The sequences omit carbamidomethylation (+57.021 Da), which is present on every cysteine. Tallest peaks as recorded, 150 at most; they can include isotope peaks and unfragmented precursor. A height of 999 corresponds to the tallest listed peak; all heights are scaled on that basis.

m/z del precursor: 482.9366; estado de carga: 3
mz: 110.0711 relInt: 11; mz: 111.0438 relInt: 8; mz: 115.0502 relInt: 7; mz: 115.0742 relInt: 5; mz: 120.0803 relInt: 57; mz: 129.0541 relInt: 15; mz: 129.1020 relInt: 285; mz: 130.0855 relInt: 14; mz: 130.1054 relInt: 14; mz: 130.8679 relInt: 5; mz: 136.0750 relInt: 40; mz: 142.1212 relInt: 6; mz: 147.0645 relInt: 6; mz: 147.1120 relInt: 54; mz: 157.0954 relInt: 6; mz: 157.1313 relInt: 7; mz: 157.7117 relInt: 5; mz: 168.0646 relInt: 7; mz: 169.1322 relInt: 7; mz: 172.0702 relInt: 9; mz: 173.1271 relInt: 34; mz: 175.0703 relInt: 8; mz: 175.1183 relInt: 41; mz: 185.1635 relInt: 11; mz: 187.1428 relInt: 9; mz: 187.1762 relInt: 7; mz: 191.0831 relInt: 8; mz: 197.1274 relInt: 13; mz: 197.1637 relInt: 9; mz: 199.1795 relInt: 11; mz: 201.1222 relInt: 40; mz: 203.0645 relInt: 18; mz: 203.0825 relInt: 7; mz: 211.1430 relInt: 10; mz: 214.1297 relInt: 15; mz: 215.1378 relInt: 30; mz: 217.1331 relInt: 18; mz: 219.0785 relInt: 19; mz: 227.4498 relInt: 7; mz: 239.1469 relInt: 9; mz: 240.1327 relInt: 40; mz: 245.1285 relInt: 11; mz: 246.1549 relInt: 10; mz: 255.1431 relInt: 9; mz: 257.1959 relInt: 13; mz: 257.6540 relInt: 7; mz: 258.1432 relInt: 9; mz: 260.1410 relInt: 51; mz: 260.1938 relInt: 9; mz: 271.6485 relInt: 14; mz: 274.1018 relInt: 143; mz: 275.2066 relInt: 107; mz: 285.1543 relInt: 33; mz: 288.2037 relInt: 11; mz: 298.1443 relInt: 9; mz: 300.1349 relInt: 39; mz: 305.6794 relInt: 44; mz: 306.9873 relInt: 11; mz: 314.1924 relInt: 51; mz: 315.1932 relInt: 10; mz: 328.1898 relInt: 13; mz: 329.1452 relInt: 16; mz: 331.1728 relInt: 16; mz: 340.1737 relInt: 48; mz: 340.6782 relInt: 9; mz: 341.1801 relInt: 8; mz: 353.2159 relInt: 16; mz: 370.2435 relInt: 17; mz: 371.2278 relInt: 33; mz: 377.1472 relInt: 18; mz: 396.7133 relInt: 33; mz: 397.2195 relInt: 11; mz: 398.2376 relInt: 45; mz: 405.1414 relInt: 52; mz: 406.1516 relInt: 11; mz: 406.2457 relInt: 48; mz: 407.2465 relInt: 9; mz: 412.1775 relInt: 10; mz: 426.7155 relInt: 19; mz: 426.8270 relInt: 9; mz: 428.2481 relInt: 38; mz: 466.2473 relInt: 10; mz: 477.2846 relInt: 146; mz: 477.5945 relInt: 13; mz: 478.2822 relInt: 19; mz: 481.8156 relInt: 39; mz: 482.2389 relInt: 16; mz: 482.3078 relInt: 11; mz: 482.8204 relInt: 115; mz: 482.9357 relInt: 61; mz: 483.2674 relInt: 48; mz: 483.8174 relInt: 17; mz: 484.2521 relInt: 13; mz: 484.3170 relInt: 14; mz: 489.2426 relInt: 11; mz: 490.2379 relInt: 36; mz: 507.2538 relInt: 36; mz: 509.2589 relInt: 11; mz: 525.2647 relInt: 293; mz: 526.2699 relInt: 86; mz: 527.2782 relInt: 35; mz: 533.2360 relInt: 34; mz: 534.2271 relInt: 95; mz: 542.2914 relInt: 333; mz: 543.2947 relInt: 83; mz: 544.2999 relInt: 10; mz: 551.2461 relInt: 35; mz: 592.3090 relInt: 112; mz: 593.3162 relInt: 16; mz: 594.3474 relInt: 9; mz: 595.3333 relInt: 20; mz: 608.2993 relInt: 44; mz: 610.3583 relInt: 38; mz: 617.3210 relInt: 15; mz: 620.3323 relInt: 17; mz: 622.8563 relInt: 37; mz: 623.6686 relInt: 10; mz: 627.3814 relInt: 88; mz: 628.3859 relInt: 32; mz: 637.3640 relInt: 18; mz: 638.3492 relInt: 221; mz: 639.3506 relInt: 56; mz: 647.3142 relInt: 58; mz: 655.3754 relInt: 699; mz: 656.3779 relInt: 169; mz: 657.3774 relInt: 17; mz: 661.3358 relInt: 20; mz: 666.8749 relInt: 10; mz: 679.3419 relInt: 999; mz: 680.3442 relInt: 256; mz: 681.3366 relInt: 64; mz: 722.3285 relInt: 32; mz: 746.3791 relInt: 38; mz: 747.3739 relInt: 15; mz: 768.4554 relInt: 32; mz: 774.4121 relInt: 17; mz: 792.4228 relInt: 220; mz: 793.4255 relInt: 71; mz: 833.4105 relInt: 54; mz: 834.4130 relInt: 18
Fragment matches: 679.3419: y6+, 655.3754: b6+, 542.2914: b5+, 525.2647: b5-NH3+, 129.1020: y1-H2O+, 680.3442: y6+ isotope, 638.3492: b6-NH3+, 792.4228: y7+, 656.3779: b6+ isotope, 477.2846: y4+, 274.1018: int. SDA, 592.3090: y5+, 275.2066: y2+, 627.3814: a6+, 526.2699: b5-NH3+ isotope, 543.2947: b5+ isotope, 793.4255: y7+ isotope, 482.9357: precursor+++, 639.3506: b6-NH3+ isotope, 147.1120: y1+, 405.1414: int. SDAM, 260.1410: int. MK, 340.1737: y6++, 483.2674: precursor+++ isotope, 406.2457: y3+, 398.2376: int. IGNI, 240.1327: b2-H2O+, 201.1222: int. IS, 428.2481: b4+, 527.2782: b5-NH3+ 2nd isotope, 173.1271: int. IS-CO, 285.1543: int. IGN, 396.7133: y7++, 371.2278: b3+, 768.4554: b7+, 628.3859: a6+ isotope, 661.3358: y6-H2O+, 595.3333: y11++, 203.0645: int. SD, 637.3640: b6-H2O+, 657.3774: b6+ 2nd isotope, 774.4121: y7-H2O+, 331.1728: y6-H2O++, 353.2159: b3-H2O+, 593.3162: y5+ isotope, 130.0855: y1-NH3+, 130.1054: y1-H2O+ isotope, 271.6485: b5++, 257.1959: y2-H2O+, 328.1898: b6++, 544.2999: b5+ 2nd isotope, 340.6782: y6++ isotope, 407.2465: y3+ isotope, 172.0702: int. GN, 258.1432: b2+, 239.1469: y4++, 175.0703: int. SD-CO, 203.0825: int. AM
Best match: KEIGNIISDAMKK, probability 0.99
Chemical formula: C62H111N17O20S; Precursor error: -2.2 ppm; Protein match: 60 kDa heat shock protein, mitochondrial (HSPD1, P10809); Protein's organism: Homo sapiens; Order not shown by the fragments: K1-E2

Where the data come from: Biological source: Homo sapiens. Fragmentation was done with HCD.